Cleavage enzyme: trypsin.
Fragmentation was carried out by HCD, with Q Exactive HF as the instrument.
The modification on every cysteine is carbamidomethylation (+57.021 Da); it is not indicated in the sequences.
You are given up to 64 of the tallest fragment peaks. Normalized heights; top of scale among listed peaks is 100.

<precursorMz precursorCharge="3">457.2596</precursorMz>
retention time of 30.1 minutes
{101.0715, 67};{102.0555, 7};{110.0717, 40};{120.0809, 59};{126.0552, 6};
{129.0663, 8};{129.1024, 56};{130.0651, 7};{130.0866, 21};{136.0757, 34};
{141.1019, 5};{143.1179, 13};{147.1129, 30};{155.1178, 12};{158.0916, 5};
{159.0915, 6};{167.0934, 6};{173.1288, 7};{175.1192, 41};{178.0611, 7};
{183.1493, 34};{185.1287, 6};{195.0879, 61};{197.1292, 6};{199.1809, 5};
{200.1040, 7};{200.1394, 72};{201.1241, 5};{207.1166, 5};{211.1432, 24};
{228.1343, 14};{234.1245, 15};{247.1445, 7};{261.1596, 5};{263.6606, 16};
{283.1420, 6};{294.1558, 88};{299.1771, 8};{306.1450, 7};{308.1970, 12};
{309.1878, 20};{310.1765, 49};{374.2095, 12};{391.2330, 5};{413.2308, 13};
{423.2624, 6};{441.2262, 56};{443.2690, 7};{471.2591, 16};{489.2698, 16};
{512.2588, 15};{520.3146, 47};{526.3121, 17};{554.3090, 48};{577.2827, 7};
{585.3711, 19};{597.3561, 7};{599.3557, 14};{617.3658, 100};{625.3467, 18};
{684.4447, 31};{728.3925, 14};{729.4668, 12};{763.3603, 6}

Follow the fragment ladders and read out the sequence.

From precursor m/z 457.2596 and charge 3+, the neutral mass comes to 1368.757 Da.

Here is the y series, read from the C-terminus and starting from water plus a proton (19.018):
y1 147.1129: +128.0951 = K
y2 310.1765: +163.0636 = Y
y3 423.2624: +113.0859 = L/I
y4 520.3146: +97.0522 = P
y5 617.3658: +97.0512 = P
Taking the last y ion from MH+ leaves 752.40 = unidentified residues

From a start of one proton (1.007), the b ions read from the N-terminal end:
b2 195.0879: +194.0806 = perhaps G + H (order unknown)
b3 294.1558: +99.0679 = V
b4 441.2262: +147.0704 = F
b5 554.3090: +113.0828 = L/I
b6 625.3467: +71.0377 = A

Across the two ladders, b 625.3467 to the complement of y 617.3658: 128.06 = Q

Result: [194.0806]VFLAQPPLYK, incomplete where a mass is shown. Read L as L or I.

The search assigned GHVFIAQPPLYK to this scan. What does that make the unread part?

Gap 194.0806 -> GH (194.080)
Total: 1368.755 Da calculated, 1368.757 Da from the precursor.

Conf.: confident
Annotation: y5 at 617.3658; b3 at 294.1558; Q immonium at 101.0715; b2 at 195.0879; F immonium at 120.0809; b4 at 441.2262; y1-18 at 129.1024; y2 at 310.1765; b5 at 554.3090; y4 at 520.3146; H immonium at 110.0717; internal PL-28 at 183.1493; Y immonium at 136.0757; y1 at 147.1129; internal PL at 211.1432; y1-17 at 130.0866; y5(2+) at 309.1878; b6 at 625.3467; a5 at 526.3121; internal PPLY at 471.2591; y6-17 at 728.3925; a4 at 413.2308; internal PLY at 374.2095; internal PPL at 308.1970; internal AQ at 200.1040; internal VF at 247.1445; a6 at 597.3561; y3 at 423.2624; internal IA at 185.1287; a2 at 167.0934; internal FI at 261.1596